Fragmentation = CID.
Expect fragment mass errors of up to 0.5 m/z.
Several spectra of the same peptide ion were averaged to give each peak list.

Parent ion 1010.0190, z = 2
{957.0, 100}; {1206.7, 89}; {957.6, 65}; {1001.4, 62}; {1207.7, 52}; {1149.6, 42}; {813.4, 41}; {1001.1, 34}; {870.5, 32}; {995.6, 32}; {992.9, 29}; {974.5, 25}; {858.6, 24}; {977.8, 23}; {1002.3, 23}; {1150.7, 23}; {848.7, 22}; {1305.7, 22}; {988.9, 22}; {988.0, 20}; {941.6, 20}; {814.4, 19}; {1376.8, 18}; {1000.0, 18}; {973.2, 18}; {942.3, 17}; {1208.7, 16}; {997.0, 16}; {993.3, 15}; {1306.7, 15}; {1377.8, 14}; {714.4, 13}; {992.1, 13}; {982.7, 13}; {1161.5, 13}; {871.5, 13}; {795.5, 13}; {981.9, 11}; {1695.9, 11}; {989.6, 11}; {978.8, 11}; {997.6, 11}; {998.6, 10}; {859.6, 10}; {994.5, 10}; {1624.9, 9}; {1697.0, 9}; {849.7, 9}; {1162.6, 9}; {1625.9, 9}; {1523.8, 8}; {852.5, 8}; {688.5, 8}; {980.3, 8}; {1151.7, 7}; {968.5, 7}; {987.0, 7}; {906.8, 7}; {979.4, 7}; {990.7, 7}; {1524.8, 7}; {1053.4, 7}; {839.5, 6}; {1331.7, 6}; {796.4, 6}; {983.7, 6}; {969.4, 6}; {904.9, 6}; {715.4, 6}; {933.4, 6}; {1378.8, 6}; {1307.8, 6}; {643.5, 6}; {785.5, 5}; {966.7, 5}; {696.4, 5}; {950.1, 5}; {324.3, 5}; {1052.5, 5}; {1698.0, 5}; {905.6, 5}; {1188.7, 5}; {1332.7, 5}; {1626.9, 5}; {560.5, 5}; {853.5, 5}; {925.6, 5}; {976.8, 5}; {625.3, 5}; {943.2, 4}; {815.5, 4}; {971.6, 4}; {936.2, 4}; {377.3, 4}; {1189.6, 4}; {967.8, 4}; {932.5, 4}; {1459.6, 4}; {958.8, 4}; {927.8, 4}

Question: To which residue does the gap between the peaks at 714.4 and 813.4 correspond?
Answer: Subtraction gives 99.0, which matches the residue mass of valine (V) (99.1).

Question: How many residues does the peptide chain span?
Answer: 19 residues in total.

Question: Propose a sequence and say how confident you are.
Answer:
  HWATFAVGPGHGIQLQSGR - 99%

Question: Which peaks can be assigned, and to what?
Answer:
324.3: b_2
377.3: b_3-H2O
560.5: y_5
625.3: b_5-H2O
643.5: b_5
688.5: y_6
696.4: b_6-H2O
714.4: b_6
715.4: b_6+i
785.5: a_7
795.5: b_7-H2O
813.4: b_7
814.4: b_7+i
848.7: y_17²⁺
852.5: b_8-H2O
858.6: y_8
859.6: y_8+i
870.5: b_8
871.5: b_8+i
941.6: y_18²⁺
995.6: y_9
1001.4: p-H2O²⁺
1149.6: y_11
1150.7: y_11+i
1161.5: b_11
1162.6: b_11+i
1188.7: y_12-H2O
1206.7: y_12
1207.7: y_12+i
1305.7: y_13
1306.7: y_13+i
1331.7: b_13
1332.7: b_13+i
1376.8: y_14
1377.8: y_14+i
1523.8: y_15
1524.8: y_15+i
1624.9: y_16
1625.9: y_16+i
1695.9: y_17
1697.0: y_17+i

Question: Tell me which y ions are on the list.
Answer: y5, y6, y8, y9, y11, y12, y13, y14, y15, y16, y17 and y18.

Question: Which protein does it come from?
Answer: Sialidase-3 (Neu3, Q99PW5), residues 155 to 173.

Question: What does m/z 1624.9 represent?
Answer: m/z 1624.9 is y_16: the last 16 residues (TFAVGPGHGIQLQSGR), charge 1+.

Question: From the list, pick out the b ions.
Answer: b2, b5, b6, b7, b8, b11 and b13.